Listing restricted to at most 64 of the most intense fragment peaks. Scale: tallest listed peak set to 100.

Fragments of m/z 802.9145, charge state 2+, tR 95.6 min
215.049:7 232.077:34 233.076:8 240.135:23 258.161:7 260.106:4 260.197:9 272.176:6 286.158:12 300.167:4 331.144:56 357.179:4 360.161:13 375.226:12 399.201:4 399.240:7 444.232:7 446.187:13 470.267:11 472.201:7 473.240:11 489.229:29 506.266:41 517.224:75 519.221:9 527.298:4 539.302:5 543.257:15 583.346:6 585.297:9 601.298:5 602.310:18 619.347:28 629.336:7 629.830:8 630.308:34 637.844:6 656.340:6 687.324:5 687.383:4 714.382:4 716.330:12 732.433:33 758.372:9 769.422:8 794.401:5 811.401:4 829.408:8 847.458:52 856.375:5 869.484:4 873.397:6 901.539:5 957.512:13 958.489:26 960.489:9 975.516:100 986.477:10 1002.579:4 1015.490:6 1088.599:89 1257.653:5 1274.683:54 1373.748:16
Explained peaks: 232.077: b2+, 258.161: internal VW-CO, 260.106: internal C(cam)V, 260.197: y2+, 286.158: internal VW, 331.144: b3+, 357.179: internal IQD, 360.161: internal LMD, 375.226: y3+, 399.240: internal VWI, 446.187: internal C(cam)VW, 473.240: internal DLLM, 489.229: a4+, 506.266: y4+, 517.224: b4+, 527.298: internal VWIQ, 543.257: internal WIQD, 602.310: a5+, 619.347: y5+, 629.336: y10-NH3++, 630.308: b5+, 637.844: y10++, 687.383: y11++, 732.433: y6+, 758.372: b6+, 794.401: precursor-NH3++, 847.458: y7+, 856.375: b7-NH3+, 873.397: b7+, 957.512: y8-H2O+, 958.489: y8-NH3+, 975.516: y8+, 986.477: b8+, 1088.599: y9+, 1257.653: y10-NH3+, 1274.683: y10+, 1373.748: y11+
Assignment: AC(cam)VWIQDLLMDLK 99%
Modified residues: carbamidomethylation on C2 | Chemical formula: C72H117N17O20S2 | Monoisotopic mass: 1603.8102 Da | Precursor mass error: +2.6 ppm | Explained intensity: 82% | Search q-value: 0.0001 | Neutral mass: 1603.814 Da

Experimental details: Sample: Adineta vaga. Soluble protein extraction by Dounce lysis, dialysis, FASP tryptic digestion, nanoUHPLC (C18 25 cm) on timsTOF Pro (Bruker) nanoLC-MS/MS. Enzyme used for proteolysis: trypsin. The instrument in this experiment was timsTOF Pro.